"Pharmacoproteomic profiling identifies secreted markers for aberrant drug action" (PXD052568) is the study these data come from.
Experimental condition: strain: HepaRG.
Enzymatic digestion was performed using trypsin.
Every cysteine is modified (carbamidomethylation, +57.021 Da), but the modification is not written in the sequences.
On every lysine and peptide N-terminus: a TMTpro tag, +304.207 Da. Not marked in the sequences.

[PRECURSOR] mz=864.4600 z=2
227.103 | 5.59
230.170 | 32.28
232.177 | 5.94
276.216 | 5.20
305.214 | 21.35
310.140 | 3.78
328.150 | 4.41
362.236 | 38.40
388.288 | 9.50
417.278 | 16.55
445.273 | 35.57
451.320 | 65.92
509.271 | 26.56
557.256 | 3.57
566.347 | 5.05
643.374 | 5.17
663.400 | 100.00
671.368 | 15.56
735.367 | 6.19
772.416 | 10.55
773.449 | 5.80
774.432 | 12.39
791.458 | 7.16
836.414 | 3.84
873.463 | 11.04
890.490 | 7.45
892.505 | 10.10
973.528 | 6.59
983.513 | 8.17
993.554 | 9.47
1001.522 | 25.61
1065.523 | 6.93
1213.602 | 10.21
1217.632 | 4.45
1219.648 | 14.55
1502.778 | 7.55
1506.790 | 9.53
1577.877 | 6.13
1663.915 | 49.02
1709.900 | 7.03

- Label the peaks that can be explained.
  451.320 (y1); 566.347 (y2); 663.400 (y3); 791.458 (y4); 892.505 (y5); 993.554 (y6); 1219.648 (y8); 362.236 (b1); 509.271 (b2); 735.367 (b4); 836.414 (b5); 1065.523 (b7); 773.449 (y4-H2O); 774.432 (y4-NH3); 445.273 (b2-CH4SO); 671.368 (b4-CH4SO); 772.416 (b5-CH4SO); 873.463 (b6-CH4SO); 1001.522 (b7-CH4SO); 1213.602 (b9-CH4SO); 227.103 (int. PE); 310.140 (int. PET-H2O); 328.150 (int. PET); 557.256 (int. PETTQ); 305.214 (cleaved tag)

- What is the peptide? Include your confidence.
  GM[Oxidation]PETTQPDK [confident]